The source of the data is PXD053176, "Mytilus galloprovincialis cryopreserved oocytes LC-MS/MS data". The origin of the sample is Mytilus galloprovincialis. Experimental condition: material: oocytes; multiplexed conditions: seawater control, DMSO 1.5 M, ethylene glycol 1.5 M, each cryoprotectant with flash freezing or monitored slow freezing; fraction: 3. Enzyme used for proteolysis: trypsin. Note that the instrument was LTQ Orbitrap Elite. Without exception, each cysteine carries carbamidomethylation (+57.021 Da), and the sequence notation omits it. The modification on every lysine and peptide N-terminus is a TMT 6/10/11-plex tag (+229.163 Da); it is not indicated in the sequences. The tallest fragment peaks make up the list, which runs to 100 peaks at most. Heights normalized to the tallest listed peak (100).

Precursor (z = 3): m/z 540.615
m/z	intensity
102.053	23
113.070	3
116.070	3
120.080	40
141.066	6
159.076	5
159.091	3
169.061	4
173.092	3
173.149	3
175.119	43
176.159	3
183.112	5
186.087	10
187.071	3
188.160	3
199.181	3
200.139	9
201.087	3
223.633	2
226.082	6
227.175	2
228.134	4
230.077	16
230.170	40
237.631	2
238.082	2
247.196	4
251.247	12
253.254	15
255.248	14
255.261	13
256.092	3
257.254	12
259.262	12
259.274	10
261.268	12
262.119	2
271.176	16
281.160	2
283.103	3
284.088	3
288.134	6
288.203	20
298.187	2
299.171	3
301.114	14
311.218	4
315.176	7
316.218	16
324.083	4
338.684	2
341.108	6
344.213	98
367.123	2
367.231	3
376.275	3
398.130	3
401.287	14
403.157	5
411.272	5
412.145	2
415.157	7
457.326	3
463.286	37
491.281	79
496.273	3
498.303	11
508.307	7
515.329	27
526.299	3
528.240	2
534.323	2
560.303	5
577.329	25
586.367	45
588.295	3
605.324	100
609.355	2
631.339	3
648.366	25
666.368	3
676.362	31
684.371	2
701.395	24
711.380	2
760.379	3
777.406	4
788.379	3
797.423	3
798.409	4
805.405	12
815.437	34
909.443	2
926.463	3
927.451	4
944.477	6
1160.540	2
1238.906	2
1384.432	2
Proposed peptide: NFNAENDANILR (prob. 99%)
Modifications: only the fixed ones
Calculated mass: 1618.8266 Da
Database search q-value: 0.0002
From protein: Annexin (MGAL_10B077544, A0A8B6CAA6)
Protein positions: 168-179
Organism: Mytilus galloprovincialis
Observed mass: 1618.823 Da
Annotated peaks:
b3	605.324
b1	344.213
b2	491.281
y5	586.367
y1	175.119
F immonium	120.080
tag ion	230.170
a2	463.286
y7	815.437
b4	676.362
y4	515.329
a3	577.329
a4	648.366
y6	701.395
y2	288.203
a1	316.218
int ND	230.077
y2-NH3	271.176
int NDA	301.114
y3	401.287
b5	805.405
y4-NH3	498.303
int NA	186.087
int NI-CO	200.139
int NDAN	415.157
y8	944.477
int DA-CO	159.076
y8-NH3	927.451
a5	777.406
y7-NH3	798.409
int NI	228.134
int AE	201.087
y8-H2O	926.463
int AE-CO	173.092
b3-NH3	588.295
int DA	187.071
int ANI	299.171
int IL-CO	199.181
y7-H2O	797.423
b5-NH3	788.379
int FN	262.119
y6-NH3	684.371
int IL	227.175